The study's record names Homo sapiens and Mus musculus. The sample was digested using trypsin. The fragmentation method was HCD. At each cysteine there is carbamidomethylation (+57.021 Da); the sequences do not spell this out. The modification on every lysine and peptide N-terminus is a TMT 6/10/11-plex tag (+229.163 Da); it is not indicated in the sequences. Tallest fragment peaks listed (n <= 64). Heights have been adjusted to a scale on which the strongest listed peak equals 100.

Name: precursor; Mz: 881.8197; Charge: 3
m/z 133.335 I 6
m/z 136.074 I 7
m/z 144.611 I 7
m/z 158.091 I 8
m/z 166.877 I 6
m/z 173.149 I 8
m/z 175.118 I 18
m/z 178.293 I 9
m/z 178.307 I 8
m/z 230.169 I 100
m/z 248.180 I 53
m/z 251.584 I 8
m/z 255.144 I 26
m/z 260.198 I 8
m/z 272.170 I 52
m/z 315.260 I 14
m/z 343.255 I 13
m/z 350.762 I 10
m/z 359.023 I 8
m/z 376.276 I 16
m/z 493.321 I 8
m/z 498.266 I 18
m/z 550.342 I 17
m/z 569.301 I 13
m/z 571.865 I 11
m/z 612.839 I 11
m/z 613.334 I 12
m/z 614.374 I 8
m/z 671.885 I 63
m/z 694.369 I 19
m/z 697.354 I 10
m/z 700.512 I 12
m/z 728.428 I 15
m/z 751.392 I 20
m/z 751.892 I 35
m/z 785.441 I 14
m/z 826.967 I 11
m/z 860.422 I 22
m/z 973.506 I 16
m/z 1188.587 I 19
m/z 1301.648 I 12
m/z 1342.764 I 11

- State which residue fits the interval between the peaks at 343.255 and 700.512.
  The gap amounts to 357.257; the matching residue is lysine (K) with a TMT 6/10/11-plex tag at residue mass 357.258.

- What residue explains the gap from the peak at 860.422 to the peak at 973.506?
  A difference of 113.084 is observed; it matches leucine or isoleucine (L/I), residue mass 113.084.

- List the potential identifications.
  #1 IKPSQSAGDINTIYQAPEPR (confidence 0.99)

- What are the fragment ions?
  136.074 (Imm-Y), 158.091 (y1-NH3), 175.118 (y1), 230.169 (tag ion), 255.144 (y2-NH3), 272.170 (y2), 315.260 (a1), 343.255 (b1), 350.762 (b2++), 498.266 (y4), 550.342 (b6++), 569.301 (y5), 614.374 (b8++), 671.885 (b9++), 697.354 (y6), 700.512 (b2), 728.428 (b10++), 785.441 (b11++), 826.967 (b12-H2O++), 860.422 (y7), 973.506 (y8), 1188.587 (y10), 1342.764 (b9)

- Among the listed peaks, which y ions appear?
  y1, y2, y4, y5, y6, y7, y8 and y10.

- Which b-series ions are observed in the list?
  b1, b2, b6, b8, b9, b10 and b11.

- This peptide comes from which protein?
  Mitogen-activated protein kinase kinase kinase 3 (Map3k3, Q61084, Mus musculus), residues 142 to 161.

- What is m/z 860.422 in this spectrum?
  Ion y7 is the peak at m/z 860.422: the last 7 residues (YQAPEPR), charge 1+.